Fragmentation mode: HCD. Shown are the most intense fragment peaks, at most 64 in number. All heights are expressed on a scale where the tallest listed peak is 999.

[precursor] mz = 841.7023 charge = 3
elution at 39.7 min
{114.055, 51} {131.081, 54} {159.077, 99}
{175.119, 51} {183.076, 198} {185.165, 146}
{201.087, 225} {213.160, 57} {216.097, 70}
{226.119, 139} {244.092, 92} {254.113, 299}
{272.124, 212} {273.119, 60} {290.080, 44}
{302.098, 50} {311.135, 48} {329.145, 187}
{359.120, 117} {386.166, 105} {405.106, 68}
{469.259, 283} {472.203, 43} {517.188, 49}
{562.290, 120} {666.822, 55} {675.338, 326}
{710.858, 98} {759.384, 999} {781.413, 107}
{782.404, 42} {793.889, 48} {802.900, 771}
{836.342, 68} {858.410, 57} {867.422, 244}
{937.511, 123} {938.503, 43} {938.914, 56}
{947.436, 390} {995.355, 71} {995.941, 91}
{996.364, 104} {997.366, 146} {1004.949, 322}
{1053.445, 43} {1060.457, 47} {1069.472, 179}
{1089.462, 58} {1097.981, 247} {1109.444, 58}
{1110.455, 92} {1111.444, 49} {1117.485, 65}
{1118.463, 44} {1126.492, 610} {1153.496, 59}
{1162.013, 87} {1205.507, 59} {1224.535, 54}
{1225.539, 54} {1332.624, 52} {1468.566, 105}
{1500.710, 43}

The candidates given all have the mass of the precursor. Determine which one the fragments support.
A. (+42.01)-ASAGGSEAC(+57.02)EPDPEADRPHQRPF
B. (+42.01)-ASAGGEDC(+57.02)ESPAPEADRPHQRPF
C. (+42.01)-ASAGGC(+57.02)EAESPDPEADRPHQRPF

Choose B, (+42.01)-ASAGGEDC(+57.02)ESPAPEADRPHQRPF.

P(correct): 0.99
Annotated peaks: 759.384 -> y(13)++ | 802.900 -> y(14)++ | 1126.492 -> y(20)++ | 947.436 -> y(16)++ | 675.338 -> y(11)++ | 1004.949 -> y(17)++ | 254.113 -> b(3)-H2O | 469.259 -> y(7)++ | 1097.981 -> y(19)++ | 867.422 -> y(15)++ | 201.087 -> b(2) | 272.124 -> b(3) | 183.076 -> b(2)-H2O | 329.145 -> b(4) | 1069.472 -> y(18)++ | 937.511 -> y(7) | 562.290 -> y(9)++ | 359.120 -> internal-GGED | 781.413 -> y(6) | 386.166 -> b(5) | 159.077 -> internal-SA | 710.858 -> y(12)++ | 244.092 -> internal-GGE | 995.941 -> y(17)-H2O++ | 1162.013 -> y(21)++ | 216.097 -> internal-SAG | 405.106 -> internal-EDC(+57.02) | 1117.485 -> y(20)-H2O++ | 273.119 -> internal-SAGG | 1153.496 -> y(21)-NH3++ | 1089.462 -> y(19)-NH3++ | 858.410 -> y(15)-H2O++ | 938.914 -> y(16)-NH3++ | 666.822 -> y(11)-NH3++ | 131.081 -> internal-SA-CO | 114.055 -> b(1) | 302.098 -> internal-GED | 311.135 -> b(4)-H2O | 793.889 -> y(14)-H2O++ | 1060.457 -> y(18)-H2O++ | 290.080 -> internal-C(+57.02)E